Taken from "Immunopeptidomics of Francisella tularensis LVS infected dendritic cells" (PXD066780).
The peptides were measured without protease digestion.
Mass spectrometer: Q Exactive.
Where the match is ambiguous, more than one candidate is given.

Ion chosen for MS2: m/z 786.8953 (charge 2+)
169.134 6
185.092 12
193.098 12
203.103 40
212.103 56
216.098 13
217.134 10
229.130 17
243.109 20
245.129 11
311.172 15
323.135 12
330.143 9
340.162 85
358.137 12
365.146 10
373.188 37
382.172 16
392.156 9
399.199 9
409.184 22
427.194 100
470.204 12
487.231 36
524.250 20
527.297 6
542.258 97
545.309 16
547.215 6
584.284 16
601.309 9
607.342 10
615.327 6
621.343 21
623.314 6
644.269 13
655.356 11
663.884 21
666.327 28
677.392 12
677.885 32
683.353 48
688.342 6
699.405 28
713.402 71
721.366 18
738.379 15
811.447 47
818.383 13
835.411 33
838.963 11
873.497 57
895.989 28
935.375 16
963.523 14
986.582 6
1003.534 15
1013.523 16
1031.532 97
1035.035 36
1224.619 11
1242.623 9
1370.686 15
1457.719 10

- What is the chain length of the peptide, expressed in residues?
  14 residues.

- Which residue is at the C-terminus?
  Proline (P)

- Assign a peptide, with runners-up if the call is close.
  1) GYKPFQNPVPNQSP (confident)

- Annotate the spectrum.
  203.103 y2 +SP | 542.258 y5 +PNQ | 738.379 y7 +PV | 721.366 b6 | 835.411 b7 +N | 1031.532 b9 +PV | 1242.623 b11 +PN | 1370.686 b12 +Q | 1457.719 b13 +S | 185.092 y2-H2O | 427.194 y4-H2O | 524.250 y5-H2O | 623.314 y6-H2O | 818.383 b7-NH3 | 1013.523 b9-H2O | 193.098 a2 | 1003.534 a9 | 311.172 internal NPV | 330.143 internal NQS | 340.162 internal QNP | 373.188 internal PFQ | 487.231 internal PFQN | 584.284 internal PFQNP | 683.353 internal PFQNPV

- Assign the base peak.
  m/z 427.194 is due to y4-H2O, that is, the last 4 residues (NQSP), charge 1+ after loss of water.

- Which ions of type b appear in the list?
  b6, b7, b9, b11, b12 and b13.

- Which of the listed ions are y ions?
  y2, y5 and y7.

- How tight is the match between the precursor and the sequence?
  From the calculated m/z, 786.8939, an error of +1.8 ppm follows.